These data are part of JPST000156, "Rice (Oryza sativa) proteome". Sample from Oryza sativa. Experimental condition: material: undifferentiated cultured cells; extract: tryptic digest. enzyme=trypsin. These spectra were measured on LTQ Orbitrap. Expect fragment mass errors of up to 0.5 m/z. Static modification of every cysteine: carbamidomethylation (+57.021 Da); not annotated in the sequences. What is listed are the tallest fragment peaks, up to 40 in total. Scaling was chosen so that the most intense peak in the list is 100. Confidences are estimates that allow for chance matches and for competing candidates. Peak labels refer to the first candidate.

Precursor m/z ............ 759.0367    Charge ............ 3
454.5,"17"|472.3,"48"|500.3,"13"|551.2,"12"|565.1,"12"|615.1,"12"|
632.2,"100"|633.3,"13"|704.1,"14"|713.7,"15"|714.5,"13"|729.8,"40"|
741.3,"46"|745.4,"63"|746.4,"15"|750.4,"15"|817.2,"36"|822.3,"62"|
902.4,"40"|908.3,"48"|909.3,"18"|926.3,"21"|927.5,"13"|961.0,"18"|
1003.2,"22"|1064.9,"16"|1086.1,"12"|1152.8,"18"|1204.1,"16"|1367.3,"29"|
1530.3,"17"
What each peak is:
y4: 472.3
y5 +C: 632.2
y6 +I: 745.4
y7 +Y: 908.3
y7²⁺: 454.5
y13²⁺: 729.8
y17²⁺: 961.0
b7: 704.1
b8 +I: 817.2
b10 +DA: 1003.2
b14: 1367.3
b15 +Y: 1530.3
b17²⁺ +IC: 902.4
b12-H2O²⁺ or y9²⁺: 565.1
y5-NH3 or b6-H2O: 615.1
b16²⁺ or y15²⁺: 822.3
b20²⁺ or y19-H2O²⁺: 1064.9
y5 13C: 633.3
y6 13C: 746.4
y7 13C: 909.3
First choice: AGILYDAIDASGGYYICPVEK
P(correct): 99%
Modifications: only the fixed ones; Chemical formula: C103H155N23O33S; Theoretical neutral mass: 2274.0878 Da; Matched intensity: 77%; Cleavages seen: 8 of 20; Protein match: Phosphoserine aminotransferase (OJ1134F05.4, A3AEA3); Precursor neutral mass: 2274.088 Da; Order not shown by the fragments: A1-L4, Y5-A7, D9-A10, S11-Y14, P18-K21